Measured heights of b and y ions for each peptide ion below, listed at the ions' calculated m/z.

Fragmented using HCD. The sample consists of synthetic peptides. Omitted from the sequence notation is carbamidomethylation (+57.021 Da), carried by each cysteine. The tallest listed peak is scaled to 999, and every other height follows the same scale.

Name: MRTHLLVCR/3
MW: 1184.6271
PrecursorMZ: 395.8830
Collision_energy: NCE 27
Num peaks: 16
175.1190 259 y1+
217.6126 17 y3++
263.6314 223 b4++
274.1547 20 y4++
288.1489 27 b2+
320.1734 201 b5++
335.1496 153 y2+
376.7154 74 b6++
389.1966 32 b3+
426.2496 19 b7++
434.2180 781 y3+
526.2555 999 b4+
547.3021 904 y4+
639.3395 205 b5+
660.3862 187 y5+
752.4236 17 b6+

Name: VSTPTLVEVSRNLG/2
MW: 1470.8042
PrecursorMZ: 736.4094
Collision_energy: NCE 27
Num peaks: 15
187.1077 118 b2+
189.1234 94 y2+
437.2431 75 y8++
459.2674 101 y4+
546.2994 397 y5+
592.8353 999 y11++
599.3399 88 b6+
643.3591 413 y12++
645.3679 342 y6+
774.4105 941 y7+
873.4789 841 y8+
986.5629 258 y9+
1087.6106 244 y10+
1184.6633 654 y11+
1285.7111 106 y12+

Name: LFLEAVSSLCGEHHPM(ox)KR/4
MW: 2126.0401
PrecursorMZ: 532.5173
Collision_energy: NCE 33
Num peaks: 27
175.1190 260 y1+
261.1598 509 b2+
274.1547 30 y4++
303.2139 36 y2+
342.6841 22 y5++
374.2438 52 b3+
389.8430 52 y9+++
411.2136 67 y6++
450.2493 33 y3+
485.5591 71 y12+++
503.2864 54 b4+
504.2456 199 y8++
542.2609 28 y14+++
547.3021 327 y4+
574.3235 87 b5+
584.2609 425 y9++
640.8030 185 y10++
673.3920 49 b6+
684.3190 298 y11++
727.8350 999 y12++
777.3692 285 y13++
812.8878 490 y14++
821.4199 66 y6+
877.4091 198 y15++
1007.4839 52 y8+
1007.4853 52 y17++
1167.5146 26 y9+

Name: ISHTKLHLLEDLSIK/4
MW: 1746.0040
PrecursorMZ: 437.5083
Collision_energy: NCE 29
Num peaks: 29
147.1128 742 y1+
201.1234 266 b2+
230.6601 55 y4++
260.1969 307 y2+
347.2289 658 y3+
352.6949 66 y6++
391.5644 62 b10+++
409.2369 352 y7++
409.2376 352 b7++
429.9067 90 b11+++
460.3130 224 y4+
465.7790 389 y8++
465.7796 389 b8++
516.3032 128 y13+++
522.3217 219 b9++
534.3068 112 b14+++
534.3084 112 y9++
545.3139 999 y14+++
575.3399 307 y5+
586.8430 143 b10++
590.8505 54 y10++
644.3564 919 b11++
700.8984 59 b12++
704.3825 343 y6+
705.4218 185 y12++
817.4666 215 y7+
817.4672 215 y14++
817.4679 215 b7+
930.5506 67 y8+

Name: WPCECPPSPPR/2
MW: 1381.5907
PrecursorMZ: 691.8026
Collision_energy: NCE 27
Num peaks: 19
175.1190 31 y1+
284.1393 48 b2+
325.6847 56 y6++
369.2245 237 y3+
405.7000 15 y7++
444.1700 44 b3+
456.2565 16 y4+
550.2366 88 y9++
553.3093 74 y5+
573.2126 80 b4+
598.7630 999 y10++
650.3621 654 y6+
733.2432 76 b5+
810.3927 230 y7+
830.2960 10 b6+
939.4353 235 y8+
1014.3808 32 b8+
1099.4659 343 y9+
1196.5187 269 y10+

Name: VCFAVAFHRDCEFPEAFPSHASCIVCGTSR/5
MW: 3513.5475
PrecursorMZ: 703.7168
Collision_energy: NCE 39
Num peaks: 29
175.1190 382 y1+
260.1064 565 b2+
262.1510 93 y2+
290.6290 48 y5++
340.1632 23 y6++
363.1987 59 y3+
407.1747 178 b3+
420.2201 443 y4+
478.2119 202 b4+
577.2803 24 b5+
580.2508 999 y5+
624.2846 86 y11++
679.3192 260 y6+
716.3270 106 y13++
746.8267 95 b12++
771.3346 29 y20+++
789.8612 28 y14++
792.4033 59 y7+
795.3858 28 b7+
820.3608 67 b13++
933.4085 50 b15++
938.4274 34 y17++
952.4339 82 y8+
968.9271 45 b16++
1039.4659 164 y9+
1110.5031 166 y10+
1334.5940 35 y12+
1431.6467 78 y13+
1639.7145 30 b13+

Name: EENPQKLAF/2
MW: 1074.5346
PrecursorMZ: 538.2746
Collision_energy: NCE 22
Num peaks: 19
166.0863 999 y1+
237.1234 475 y2+
259.0925 256 b2+
350.2074 57 y3+
352.2105 280 y6++
363.6745 12 b6++
373.1354 179 b3+
409.2320 242 y7++
420.2165 170 b7++
455.7351 338 b8++
473.7533 17 y8++
478.3024 141 y4+
598.2467 38 b5+
606.3610 43 y5+
703.4138 744 y6+
726.3417 103 b6+
817.4567 307 y7+
839.4258 328 b7+
910.4629 536 b8+

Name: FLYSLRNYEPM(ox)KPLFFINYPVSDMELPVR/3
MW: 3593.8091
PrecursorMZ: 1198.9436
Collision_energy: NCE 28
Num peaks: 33
175.1190 103 y1+
261.1598 142 b2+
371.2401 166 y3+
424.2231 28 b3+
484.3242 132 y4+
511.2551 21 b4+
642.3246 24 b10++
653.3290 23 y11++
744.4073 124 y6+
779.8898 21 b12++
780.4403 63 b6+
828.4161 27 b13++
859.4342 39 y7+
894.4832 54 b7+
946.4662 72 y8+
1019.0294 26 y17++
1045.5347 58 y9+
1057.5465 139 b8+
1088.5686 36 b17++
1142.5874 678 y10+
1145.5901 61 b18++
1186.5891 999 b9+
1205.1208 69 y20++
1227.1217 28 b19++
1283.6418 36 b10+
1305.6508 153 y11+
1419.6937 231 y12+
1430.6772 64 b11+
1532.7777 95 y13+
1542.7880 120 y25++
1558.7722 75 b12+
1679.8462 76 y14+
1826.9146 35 y15+

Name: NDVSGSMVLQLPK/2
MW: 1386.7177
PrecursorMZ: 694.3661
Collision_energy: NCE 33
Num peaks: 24
147.1128 61 y1+
230.0771 999 b2+
244.1656 374 y2+
329.1456 517 b3+
357.2496 169 y3+
416.1776 60 b4+
473.1991 10 b5+
485.3082 105 y4+
560.2311 9 b6+
579.8312 4 y11++
598.3923 155 y5+
637.3447 5 y12++
691.2715 8 b7+
697.4607 109 y6+
790.3400 15 b8+
828.5012 91 y7+
903.4241 8 b9+
915.5332 90 y8+
972.5547 216 y9+
1031.4827 6 b10+
1059.5867 562 y10+
1144.5667 5 b11+
1158.6552 100 y11+
1273.6820 9 y12+

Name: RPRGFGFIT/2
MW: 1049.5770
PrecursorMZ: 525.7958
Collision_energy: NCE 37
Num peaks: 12
120.0655 764 y1+
233.1496 457 y2+
234.1455 77 b4++
254.1611 137 b2+
307.6797 40 b5++
336.1904 339 b6++
409.7246 999 b7++
466.2667 528 b8++
671.3736 129 b6+
797.4304 89 y7+
818.4420 487 b7+
894.4832 349 y8+

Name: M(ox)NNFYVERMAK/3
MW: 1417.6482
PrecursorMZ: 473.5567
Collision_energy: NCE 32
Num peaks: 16
147.1128 999 y1+
218.1499 195 y2+
253.1494 121 y4++
262.0856 278 b2+
317.6707 227 y5++
349.1904 92 y3+
367.2049 607 y6++
448.7366 689 y7++
505.2915 195 y4+
522.2708 467 y8++
523.1970 163 b4+
579.2922 248 y9++
634.3341 562 y5+
636.3137 196 y10++
733.4025 787 y6+
896.4658 518 y7+

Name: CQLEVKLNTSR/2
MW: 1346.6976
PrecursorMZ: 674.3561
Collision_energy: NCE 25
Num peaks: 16
175.1190 143 y1+
289.0965 999 b2+
363.1987 100 y3+
402.1806 434 b3+
477.2416 264 y4+
530.3115 488 y9++
531.2231 459 b4+
590.3256 472 y5+
594.3408 62 y10++
630.2916 319 b5+
718.4206 744 y6+
758.3865 56 b6+
817.4890 620 y7+
871.4706 129 b7+
946.5316 776 y8+
1059.6157 756 y9+

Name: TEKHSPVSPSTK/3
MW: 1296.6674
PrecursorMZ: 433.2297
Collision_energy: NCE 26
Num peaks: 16
147.1128 239 y1+
231.0975 119 b2+
260.1423 60 y5++
292.1454 353 b5++
340.6718 102 b6++
358.2029 673 y7++
390.2060 358 b7++
432.2453 533 y4+
470.2484 230 y9++
496.2514 71 b4+
519.2773 999 y5+
534.2958 119 y10++
583.2834 370 b5+
598.8171 143 y11++
618.3457 412 y6+
715.3985 654 y7+

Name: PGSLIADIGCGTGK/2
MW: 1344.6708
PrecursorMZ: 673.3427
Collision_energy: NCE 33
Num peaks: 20
147.1128 34 y1+
155.0815 202 b2+
204.1343 89 y2+
242.1135 534 b3+
305.1819 59 y3+
355.1976 564 b4+
362.2034 135 y4+
468.2816 153 b5+
522.2341 114 y5+
539.3188 44 b6+
579.2555 383 y6+
654.3457 115 b7+
692.3396 381 y7+
767.4298 22 b8+
807.3665 352 y8+
878.4036 999 y9+
991.4877 517 y10+
1104.5718 94 y11+
1191.6038 103 y12+
1248.6252 152 y13+